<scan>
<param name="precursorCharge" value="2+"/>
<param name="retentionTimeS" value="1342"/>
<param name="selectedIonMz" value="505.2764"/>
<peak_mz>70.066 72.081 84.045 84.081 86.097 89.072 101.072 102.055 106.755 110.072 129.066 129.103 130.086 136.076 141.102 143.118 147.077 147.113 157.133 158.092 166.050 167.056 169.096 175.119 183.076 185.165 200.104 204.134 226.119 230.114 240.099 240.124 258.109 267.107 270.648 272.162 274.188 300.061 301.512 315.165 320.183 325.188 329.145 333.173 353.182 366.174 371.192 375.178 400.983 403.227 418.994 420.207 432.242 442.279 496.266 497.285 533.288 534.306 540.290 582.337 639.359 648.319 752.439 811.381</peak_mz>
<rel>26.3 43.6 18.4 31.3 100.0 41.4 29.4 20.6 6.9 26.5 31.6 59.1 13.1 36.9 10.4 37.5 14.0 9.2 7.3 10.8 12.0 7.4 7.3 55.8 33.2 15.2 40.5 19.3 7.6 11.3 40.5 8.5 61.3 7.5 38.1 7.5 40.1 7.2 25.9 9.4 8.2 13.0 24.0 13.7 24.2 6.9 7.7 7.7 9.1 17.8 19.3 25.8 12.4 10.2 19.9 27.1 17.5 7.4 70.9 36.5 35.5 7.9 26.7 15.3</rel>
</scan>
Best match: EQLVHEVR
P(correct): 99%
Also possible: none close
Modifications: none | Molecular formula: C43H72N14O14 | Error: +3.0 ppm | Matched intensity: 49% | Bonds covered: 6 of 7 | Organism: Streptomyces peucetius | Precursor neutral mass: 1008.538 Da | Order not shown by the fragments: E1-Q2
Explained peaks: V immonium at 72.081; E-H2O immonium at 84.045; L/I immonium at 86.097; Q immonium at 101.072; a1 at 102.055; H immonium at 110.072; y1-NH3 at 158.092; y1 at 175.119; a2 at 230.114; b2-H2O at 240.099; b2 at 258.109; int(HE) at 267.107; y4++ at 270.648; y2 at 274.188; y5++ at 320.183; b3-H2O at 353.182; b3 at 371.192; y3 at 403.227; y7-NH3++ at 432.242; prec-H2O++ at 496.266; y4 at 540.290; y5 at 639.359; y6 at 752.439

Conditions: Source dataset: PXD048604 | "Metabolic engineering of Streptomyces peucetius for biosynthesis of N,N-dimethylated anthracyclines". Derived from Streptomyces peucetius subsp. caesius. The protein sample was treated with trypsin for digestion. MS/MS on Q Exactive HF, fragmentation by HCD.